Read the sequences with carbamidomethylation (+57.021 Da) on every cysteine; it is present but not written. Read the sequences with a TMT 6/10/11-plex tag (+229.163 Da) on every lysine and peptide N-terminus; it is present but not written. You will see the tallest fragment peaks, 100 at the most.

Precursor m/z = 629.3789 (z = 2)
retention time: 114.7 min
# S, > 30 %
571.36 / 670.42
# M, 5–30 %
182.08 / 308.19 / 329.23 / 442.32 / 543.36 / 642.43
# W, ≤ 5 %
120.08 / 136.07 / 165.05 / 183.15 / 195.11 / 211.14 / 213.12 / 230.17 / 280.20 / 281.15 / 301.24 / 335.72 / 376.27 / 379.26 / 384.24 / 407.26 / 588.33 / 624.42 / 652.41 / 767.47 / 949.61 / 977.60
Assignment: VLEVPPIVY, 99%
PTMs: only the fixed ones; Error: -12.0 ppm; Backbone bonds with an ion: 7 of 8; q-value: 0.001; Protein match: Cytosolic acyl coenzyme A thioester hydrolase (Acot7, Q91V12); Taxon: Mus musculus; Observed mass: 1256.743 Da; Residues the ladder does not order: P6-I7
Ion assignments:
- 182.08: y1+ +Y
- 281.15: y2+ +V
- 588.33: y5+ +PPI
- 329.23: b1+ +V
- 442.32: b2+ +L
- 571.36: b3+ +E
- 670.42: b4+ +V
- 767.47: b5+ +P
- 977.60: b7+ +PI
- 652.41: b4-H2O+
- 301.24: a1+
- 543.36: a3+
- 642.43: a4+
- 949.61: a7+
- 183.15: PI-CO internal
- 195.11: PP internal
- 211.14: PI internal
- 308.19: PPI internal
- 407.26: VPPI internal
- 136.07: imm. Y
- 230.17: intact tag

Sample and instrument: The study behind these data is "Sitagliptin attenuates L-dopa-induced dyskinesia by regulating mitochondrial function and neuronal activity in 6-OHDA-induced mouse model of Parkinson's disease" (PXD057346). In terms of species, the sample is from Mus musculus. Conditions of this sample: run type: fraction series; material: striatum; mixed conditions: vehicle + L-dopa and sitagliptin + L-dopa; fraction: fraction 05. Enzymatic digestion was performed using trypsin. Fragmentation by HCD; spectra measured on Orbitrap Exploris 240.